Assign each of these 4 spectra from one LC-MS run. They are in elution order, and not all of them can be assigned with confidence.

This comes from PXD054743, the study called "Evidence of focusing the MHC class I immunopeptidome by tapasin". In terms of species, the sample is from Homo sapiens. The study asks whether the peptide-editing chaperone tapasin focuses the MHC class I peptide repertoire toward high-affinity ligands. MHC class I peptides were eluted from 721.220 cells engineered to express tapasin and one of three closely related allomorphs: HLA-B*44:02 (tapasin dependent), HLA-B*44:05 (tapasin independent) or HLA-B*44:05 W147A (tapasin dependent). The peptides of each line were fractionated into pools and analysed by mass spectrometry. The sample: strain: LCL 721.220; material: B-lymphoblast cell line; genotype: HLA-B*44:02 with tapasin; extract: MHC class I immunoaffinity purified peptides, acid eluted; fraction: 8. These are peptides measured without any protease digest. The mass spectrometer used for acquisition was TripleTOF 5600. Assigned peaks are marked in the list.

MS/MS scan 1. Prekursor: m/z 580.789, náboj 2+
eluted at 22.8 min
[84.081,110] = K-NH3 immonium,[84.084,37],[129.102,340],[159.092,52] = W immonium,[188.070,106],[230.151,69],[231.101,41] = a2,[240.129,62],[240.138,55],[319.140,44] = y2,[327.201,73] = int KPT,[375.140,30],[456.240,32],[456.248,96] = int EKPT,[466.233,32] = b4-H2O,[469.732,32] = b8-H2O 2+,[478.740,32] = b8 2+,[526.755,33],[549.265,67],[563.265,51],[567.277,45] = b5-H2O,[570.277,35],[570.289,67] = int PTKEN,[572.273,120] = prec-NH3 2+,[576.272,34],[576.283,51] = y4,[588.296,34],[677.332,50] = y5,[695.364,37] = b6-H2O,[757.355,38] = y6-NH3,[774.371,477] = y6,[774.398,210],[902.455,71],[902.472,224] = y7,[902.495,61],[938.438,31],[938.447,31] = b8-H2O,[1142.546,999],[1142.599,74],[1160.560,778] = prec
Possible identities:
1. EEKPTKENW, probability 90%
PTMs: none
Theoretical neutral mass: 1159.5510 Da
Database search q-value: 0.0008
Protein's organism: Homo sapiens
Residues the ladder does not order: K6-E7

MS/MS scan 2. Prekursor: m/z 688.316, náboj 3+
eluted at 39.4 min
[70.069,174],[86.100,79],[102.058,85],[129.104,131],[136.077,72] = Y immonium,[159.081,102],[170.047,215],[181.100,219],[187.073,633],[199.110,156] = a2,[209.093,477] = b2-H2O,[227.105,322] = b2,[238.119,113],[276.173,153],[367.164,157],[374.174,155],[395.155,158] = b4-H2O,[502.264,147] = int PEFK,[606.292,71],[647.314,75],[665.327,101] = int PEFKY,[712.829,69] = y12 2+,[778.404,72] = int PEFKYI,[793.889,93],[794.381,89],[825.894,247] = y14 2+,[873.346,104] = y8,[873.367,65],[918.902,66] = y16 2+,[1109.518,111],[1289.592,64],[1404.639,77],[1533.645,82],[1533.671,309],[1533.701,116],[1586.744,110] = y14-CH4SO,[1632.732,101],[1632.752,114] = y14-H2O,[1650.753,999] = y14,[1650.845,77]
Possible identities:
1. EPGEPEFKYIGNM[+15.9949]HGNEV, probability 60%

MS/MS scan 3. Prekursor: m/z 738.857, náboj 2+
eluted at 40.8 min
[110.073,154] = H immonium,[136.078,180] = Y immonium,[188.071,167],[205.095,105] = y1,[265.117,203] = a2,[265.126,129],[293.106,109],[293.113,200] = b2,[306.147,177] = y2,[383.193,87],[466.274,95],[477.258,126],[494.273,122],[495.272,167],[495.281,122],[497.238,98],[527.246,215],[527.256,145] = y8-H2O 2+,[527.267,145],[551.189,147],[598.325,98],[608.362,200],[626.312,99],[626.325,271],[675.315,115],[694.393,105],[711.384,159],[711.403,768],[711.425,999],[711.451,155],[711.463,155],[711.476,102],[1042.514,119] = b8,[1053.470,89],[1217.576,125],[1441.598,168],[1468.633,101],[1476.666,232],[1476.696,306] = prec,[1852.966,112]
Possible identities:
1. YELEEHKIETW, probability 90%
PTMs: none
Theoretical neutral mass: 1475.6933 Da
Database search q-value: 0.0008
Residues the ladder does not order: Y1-E2, L3-I8

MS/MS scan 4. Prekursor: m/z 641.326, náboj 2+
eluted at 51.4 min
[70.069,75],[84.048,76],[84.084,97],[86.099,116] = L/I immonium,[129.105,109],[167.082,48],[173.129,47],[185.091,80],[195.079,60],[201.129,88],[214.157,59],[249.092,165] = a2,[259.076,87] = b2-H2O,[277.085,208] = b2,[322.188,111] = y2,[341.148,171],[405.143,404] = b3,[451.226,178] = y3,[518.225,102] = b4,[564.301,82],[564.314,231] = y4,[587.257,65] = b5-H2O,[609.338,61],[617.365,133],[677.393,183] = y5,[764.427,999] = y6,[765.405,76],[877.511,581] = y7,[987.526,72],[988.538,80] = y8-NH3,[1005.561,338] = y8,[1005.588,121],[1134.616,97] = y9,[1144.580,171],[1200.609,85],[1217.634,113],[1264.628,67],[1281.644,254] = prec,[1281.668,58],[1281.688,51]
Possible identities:
1. M[+15.9949]EQISIIERF, probability 90%
PTMs: oxidation on M1
Theoretical neutral mass: 1280.6435 Da
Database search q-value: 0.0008
Protein's organism: Homo sapiens
Residues the ladder does not order: R9-F10